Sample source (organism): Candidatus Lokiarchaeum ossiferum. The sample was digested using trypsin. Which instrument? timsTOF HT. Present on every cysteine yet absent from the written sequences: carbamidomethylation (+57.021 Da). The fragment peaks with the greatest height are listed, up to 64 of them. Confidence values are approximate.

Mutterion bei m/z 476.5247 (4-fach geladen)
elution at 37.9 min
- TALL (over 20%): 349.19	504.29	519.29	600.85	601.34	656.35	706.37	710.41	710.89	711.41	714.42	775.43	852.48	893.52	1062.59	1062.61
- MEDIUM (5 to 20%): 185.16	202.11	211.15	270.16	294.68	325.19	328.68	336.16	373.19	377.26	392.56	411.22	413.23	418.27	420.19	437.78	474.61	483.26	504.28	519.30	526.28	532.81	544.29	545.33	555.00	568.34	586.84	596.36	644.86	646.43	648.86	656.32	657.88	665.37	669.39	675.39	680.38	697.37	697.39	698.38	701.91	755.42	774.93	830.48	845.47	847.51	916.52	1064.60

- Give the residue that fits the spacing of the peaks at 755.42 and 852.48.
  It works out to 97.06, which fits proline (P) (residue mass 97.05).

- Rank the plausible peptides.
  AAVIEAGTKPLPVHGIMAK
Confidence: 0.99

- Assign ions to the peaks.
  349.19 [y3+], 519.29 [y5+], 656.35 [y6+], 328.68 [y6++], 755.42 [y7+], 852.48 [y8+], 1062.61 [y10+], 710.41 [y14++], 774.93 [y15++], 916.52 [y18++], 413.23 [AVIE internal], 504.29 [PVHGI internal], 601.34 [PLPVHG internal], 775.43 [y15++ 13C]

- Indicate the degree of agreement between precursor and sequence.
  The m/z calculates to 476.5263, so the error is -3.4 ppm.

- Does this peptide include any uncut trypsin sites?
  No missed cleavages.

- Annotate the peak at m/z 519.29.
  Ion: y5+. m/z: 519.29. Corresponds to the last 5 residues (GIMAK), charge 1+.

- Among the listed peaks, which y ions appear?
  y3, y5, y6, y7, y8, y10, y14, y15 and y18.